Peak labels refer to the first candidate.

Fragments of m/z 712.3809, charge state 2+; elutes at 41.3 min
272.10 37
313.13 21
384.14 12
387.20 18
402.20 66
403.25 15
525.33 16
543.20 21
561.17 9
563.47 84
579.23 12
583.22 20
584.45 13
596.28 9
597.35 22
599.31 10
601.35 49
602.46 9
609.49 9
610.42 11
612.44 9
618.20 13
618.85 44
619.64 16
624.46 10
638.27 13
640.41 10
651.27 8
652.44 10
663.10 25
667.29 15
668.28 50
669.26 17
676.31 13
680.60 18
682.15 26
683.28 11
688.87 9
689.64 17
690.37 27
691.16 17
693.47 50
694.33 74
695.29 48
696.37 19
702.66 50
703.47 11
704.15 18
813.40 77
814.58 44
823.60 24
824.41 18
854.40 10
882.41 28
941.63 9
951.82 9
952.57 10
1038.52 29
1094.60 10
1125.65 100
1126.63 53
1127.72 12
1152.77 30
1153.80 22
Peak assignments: 272.10 (y_2), 601.35 (y_5), 813.40 (y_7), 941.63 (y_8), 1125.65 (y_10), 563.47 (y_10^2), 663.10 (y_12^2), 823.60 (b_8), 1152.77 (b_11), 384.14 (y_3-17), 690.37 (b_7-18), 602.46 (y_5 iso1), 814.58 (y_7 iso1), 1126.63 (y_10 iso1), 1153.80 (b_11 iso1)
Sequence: VAQPSKPDISEPR - very strong
Mods: none
Calculated monoisotopic mass: 1422.7467 Da
Precursor error: +0.4 ppm
Explained intensity: 38%
Bonds covered: 6 of 12
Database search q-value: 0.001
Neutral mass: 1422.747 Da
Specificity: one end was not made by the enzyme

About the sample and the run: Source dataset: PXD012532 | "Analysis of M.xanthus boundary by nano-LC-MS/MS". Origin (species): Myxococcus xanthus DK 1622. Experimental condition: strain: DK1622; material: colony cells from interaction zone; medium: CTT agar (1.5%); pairing: wild type with wild type (non-boundary); genotype: wild type. Protease used: trypsin. MS/MS on LTQ Orbitrap Velos, fragmentation by CID. Fragment masses are of low resolution, good to about 0.5 m/z.